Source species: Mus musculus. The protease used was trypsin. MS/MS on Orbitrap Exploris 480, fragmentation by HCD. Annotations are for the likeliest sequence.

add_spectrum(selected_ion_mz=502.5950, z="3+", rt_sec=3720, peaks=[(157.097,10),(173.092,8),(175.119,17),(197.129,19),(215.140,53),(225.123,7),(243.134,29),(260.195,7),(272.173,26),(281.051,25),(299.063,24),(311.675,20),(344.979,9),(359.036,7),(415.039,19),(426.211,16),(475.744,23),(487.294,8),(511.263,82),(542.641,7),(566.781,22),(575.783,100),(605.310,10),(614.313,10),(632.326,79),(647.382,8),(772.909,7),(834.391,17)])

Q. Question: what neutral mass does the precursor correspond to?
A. The m/z less the proton mass (1.00728), all multiplied by 3, is 1504.763 Da.

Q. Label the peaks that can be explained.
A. y1 = 175.119, y4(2+) = 311.675, y6(2+) = 426.211, y7(2+) = 475.744, y8(2+) = 511.263, y9(2+) = 575.783, y10(2+) = 632.326, b2 = 243.134, y4-NH3 = 605.310, y6-NH3 = 834.391, y9-H2O(2+) = 566.781, b2-H2O = 225.123, a2 = 215.140

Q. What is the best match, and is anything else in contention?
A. ELLEAVNDRYQR
Conf.: confident

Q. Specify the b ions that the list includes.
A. b2.